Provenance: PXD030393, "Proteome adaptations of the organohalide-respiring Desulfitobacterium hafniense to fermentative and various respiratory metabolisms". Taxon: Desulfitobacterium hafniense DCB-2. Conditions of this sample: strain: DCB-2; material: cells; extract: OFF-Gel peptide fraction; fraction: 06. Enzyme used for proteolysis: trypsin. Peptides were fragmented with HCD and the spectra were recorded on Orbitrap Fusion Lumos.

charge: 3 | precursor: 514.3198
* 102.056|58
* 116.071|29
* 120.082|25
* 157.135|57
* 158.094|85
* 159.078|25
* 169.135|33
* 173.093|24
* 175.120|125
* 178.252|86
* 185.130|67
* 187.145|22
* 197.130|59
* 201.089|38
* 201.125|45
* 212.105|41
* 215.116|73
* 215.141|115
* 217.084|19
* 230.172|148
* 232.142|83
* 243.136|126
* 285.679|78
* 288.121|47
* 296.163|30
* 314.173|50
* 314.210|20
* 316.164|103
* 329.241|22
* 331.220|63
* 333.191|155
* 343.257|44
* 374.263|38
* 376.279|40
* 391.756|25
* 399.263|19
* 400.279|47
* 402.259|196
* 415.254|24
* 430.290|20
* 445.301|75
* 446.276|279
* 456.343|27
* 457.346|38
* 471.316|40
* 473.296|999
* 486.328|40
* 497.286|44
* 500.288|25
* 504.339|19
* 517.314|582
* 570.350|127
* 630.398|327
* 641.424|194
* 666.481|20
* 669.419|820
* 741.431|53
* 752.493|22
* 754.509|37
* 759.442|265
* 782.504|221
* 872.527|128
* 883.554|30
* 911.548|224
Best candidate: (+229.16)-TAAPVLEIALTGR
Reliability: 99%
Next best: none in contention
PTMs: a TMT 6/10/11-plex tag on the N-terminus; Molecular formula: C66[13C]4H122N17[15N]O20; Calculated monoisotopic mass: 1539.9187 Da; Precursor error: +12.2 ppm; Cleavages seen: 12 of 12; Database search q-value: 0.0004; Organism: Desulfitobacterium hafniense; Precursor neutral mass: 1539.938 Da; Order not fixed by the main ion series: none
Marked peaks:
y1 +R 175.120
y2 +G 232.142
y3 +T 333.191
y4 +L 446.276
y5 +A 517.314
y6 +I 630.398
y7 +E 759.442
y8 +L 872.527
b1 +(+229.16)-T 331.220
b2 +A 402.259
b3 +A 473.296
b4 +P 570.350
b5 +V 669.419
b6 +L 782.504
b7 +E 911.548
y1-NH3 158.094
y2-NH3 215.116
y3-NH3 316.164
y5-NH3 500.288
y7-H2O 741.431
a2 374.263
a3 445.301
a5 641.424
a6 754.509
a7 883.554
int IA-CO 157.135
int TG 159.078
int PV-CO 169.135
int IA 185.130
int LT-CO 187.145
int PV 197.130
int LT 215.141
int LE 243.136
int EIA-H2O 296.163
int EIA 314.173
int IALT 399.263
Imm-E 102.056
intact tag 230.172